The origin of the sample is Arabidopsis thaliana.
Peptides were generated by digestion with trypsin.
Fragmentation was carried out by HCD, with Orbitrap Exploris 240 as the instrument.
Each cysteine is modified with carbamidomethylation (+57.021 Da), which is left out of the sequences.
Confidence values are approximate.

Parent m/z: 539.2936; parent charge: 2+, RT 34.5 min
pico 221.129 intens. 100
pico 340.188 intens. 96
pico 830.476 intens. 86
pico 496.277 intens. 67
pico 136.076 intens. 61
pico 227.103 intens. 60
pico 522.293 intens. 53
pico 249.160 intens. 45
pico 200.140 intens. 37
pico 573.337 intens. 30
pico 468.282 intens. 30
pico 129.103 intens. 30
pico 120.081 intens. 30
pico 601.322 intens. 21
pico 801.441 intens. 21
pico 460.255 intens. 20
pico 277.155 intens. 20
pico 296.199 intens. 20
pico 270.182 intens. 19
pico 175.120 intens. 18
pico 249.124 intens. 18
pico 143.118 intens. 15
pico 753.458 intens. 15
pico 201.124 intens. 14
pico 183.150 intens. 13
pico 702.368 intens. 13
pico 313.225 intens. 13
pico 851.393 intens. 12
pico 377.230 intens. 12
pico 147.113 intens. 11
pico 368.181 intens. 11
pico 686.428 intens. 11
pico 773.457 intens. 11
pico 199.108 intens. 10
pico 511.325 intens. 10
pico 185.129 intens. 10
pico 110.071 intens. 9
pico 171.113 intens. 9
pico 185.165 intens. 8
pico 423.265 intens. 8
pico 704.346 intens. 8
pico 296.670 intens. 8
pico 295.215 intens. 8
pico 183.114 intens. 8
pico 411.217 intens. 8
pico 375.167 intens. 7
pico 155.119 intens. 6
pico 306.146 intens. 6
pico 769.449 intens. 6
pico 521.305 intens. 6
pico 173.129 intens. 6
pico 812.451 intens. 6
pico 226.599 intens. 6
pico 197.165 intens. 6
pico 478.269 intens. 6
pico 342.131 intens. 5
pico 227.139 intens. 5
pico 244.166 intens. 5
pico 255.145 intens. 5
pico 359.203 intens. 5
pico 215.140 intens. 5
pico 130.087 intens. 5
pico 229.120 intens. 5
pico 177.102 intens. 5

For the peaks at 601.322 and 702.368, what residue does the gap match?
Gap: 101.046 | Match: threonine (T) | Residue mass: 101.048

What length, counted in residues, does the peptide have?
A total of 9 residues.

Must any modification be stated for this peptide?
No reportable modification.

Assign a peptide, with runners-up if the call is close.
#1 YLVTPDEIK (confidence 0.98)

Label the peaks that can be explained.
147.113 [y1]; 601.322 [y5]; 702.368 [y6]; 801.441 [y7]; 277.155 [b2]; 129.103 [y1-H2O]; 130.087 [y1-NH3]; 249.160 [a2]; 136.076 [imm. Y]
Likely interfering peptide: TFGSIITSPR (2+), giving 175.120 [y1]; 249.124 [b2]; 306.146 [b3]; 359.203 [y3]; 460.255 [y4]; 573.337 [y5]; 773.457 [y7]; 830.476 [y8]